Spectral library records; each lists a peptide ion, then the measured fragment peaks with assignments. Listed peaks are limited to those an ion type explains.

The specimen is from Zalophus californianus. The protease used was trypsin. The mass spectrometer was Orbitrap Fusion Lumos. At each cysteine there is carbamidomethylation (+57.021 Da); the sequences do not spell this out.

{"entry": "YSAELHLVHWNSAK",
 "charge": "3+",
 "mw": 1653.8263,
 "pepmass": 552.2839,
 "mz": [136.075, 147.112, 201.123, 223.107, 233.092, 251.102, 251.150, 288.119, 419.224, 546.291, 602.833, 605.305, 702.872, 703.373, 742.362, 746.389, 746.891, 841.432, 954.514, 1091.572],
 "intensity": [100, 23, 15, 24, 8, 9, 9, 8, 7, 15, 8, 15, 14, 14, 22, 19, 23, 19, 18, 10],
 "label": ["imm(Y)", "y1", "y2-17", "a2", "b2-18", "b2", "LH internal", "SAE internal", "y4", "y9^2", "y10^2", "y5", "y12^2", "y12^2 isotope", "y6", "y13^2", "y13^2 isotope", "y7", "y8", "y9"]}
Assignment confidence: very strong

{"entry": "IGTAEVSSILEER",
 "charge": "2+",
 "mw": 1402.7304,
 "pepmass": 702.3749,
 "mz": [145.098, 171.113, 173.093, 175.120, 201.088, 254.151, 272.162, 284.126, 300.157, 302.136, 304.163, 325.189, 359.159, 433.207, 454.232, 472.243, 546.291, 659.375, 746.407, 833.439, 932.508, 1043.540, 1061.550, 1132.587, 1233.635, 1290.656],
 "intensity": [4, 10, 7, 10, 7, 10, 10, 4, 3, 6, 14, 7, 9, 7, 7, 4, 14, 9, 24, 100, 68, 7, 55, 29, 6, 25],
 "label": ["TA-28 internal", "b2", "TA internal", "y1", "AE internal", "b3-18", "b3", "TAE-18 internal", "AEV internal", "TAE internal", "y2", "b4-18", "GTAE internal", "y3", "b5-18", "b5", "y4", "y5", "y6", "y7", "y8", "y9-18", "y9", "y10", "y11", "y12"]}
Assignment confidence: very strong

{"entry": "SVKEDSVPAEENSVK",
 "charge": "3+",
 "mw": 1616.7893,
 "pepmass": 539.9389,
 "mz": [147.112, 159.112, 169.096, 298.139, 437.219, 447.256, 460.205, 531.274, 559.272, 576.294, 628.289, 646.304, 705.342, 717.374, 727.345, 745.373, 776.378, 873.432],
 "intensity": [28, 14, 15, 8, 100, 9, 11, 7, 36, 16, 18, 40, 44, 7, 9, 23, 53, 85],
 "label": ["y1", "a2", "b2-18", "PAE internal", "y8^2", "y4", "KEDS internal", "a5", "b5", "y5", "b6-18", "b6", "y6", "a7", "b14-18^2", "b7", "y7", "y8"]}
Assignment confidence: very strong